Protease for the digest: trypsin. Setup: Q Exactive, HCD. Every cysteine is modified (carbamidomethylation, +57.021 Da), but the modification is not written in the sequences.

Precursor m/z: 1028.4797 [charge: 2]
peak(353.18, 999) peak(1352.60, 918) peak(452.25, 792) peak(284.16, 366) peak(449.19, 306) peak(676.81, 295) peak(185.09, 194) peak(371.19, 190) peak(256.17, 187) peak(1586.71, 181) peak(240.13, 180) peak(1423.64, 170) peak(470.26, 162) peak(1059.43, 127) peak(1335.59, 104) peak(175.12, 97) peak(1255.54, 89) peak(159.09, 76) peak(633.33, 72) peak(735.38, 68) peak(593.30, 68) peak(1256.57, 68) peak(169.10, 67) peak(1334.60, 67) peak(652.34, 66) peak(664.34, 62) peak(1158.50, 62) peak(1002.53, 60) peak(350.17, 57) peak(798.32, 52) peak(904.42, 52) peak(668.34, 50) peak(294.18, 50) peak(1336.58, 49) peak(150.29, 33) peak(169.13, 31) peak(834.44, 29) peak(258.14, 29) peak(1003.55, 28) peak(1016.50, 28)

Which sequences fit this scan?
(+42.01)-AAVSVYAPPVGGFSFDNCR
Probability correct: 99%

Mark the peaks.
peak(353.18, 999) [b4-H2O+] peak(1352.60, 918) [y12+] peak(452.25, 792) [b5-H2O+] peak(284.16, 366) [b3+] peak(449.19, 306) [y3+] peak(676.81, 295) [y12++] peak(185.09, 194) [b2+] peak(371.19, 190) [b4+] peak(256.17, 187) [a3+] peak(1586.71, 181) [y14+] peak(240.13, 180) [internal AVS-H2O] peak(1423.64, 170) [y13+] peak(470.26, 162) [b5+] peak(1059.43, 127) [y9+] peak(1335.59, 104) [y12-NH3+] peak(175.12, 97) [y1+] peak(1255.54, 89) [y11+] peak(159.09, 76) [none] peak(633.33, 72) [b6+] peak(735.38, 68) [none] peak(593.30, 68) [none] peak(1256.57, 68) [none] peak(169.10, 67) [internal AP] peak(1334.60, 67) [y12-H2O+] peak(652.34, 66) [none] peak(664.34, 62) [none] peak(1158.50, 62) [y10+] peak(1002.53, 60) [none] peak(350.17, 57) [internal SVY] peak(798.32, 52) [y6+] peak(904.42, 52) [none] peak(668.34, 50) [none] peak(294.18, 50) [internal PPV] peak(1336.58, 49) [none] peak(150.29, 33) [none] peak(169.13, 31) [none] peak(834.44, 29) [none] peak(258.14, 29) [internal AVS] peak(1003.55, 28) [none] peak(1016.50, 28) [none]

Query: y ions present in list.
y1, y3, y6, y9, y10, y11, y12, y13 and y14.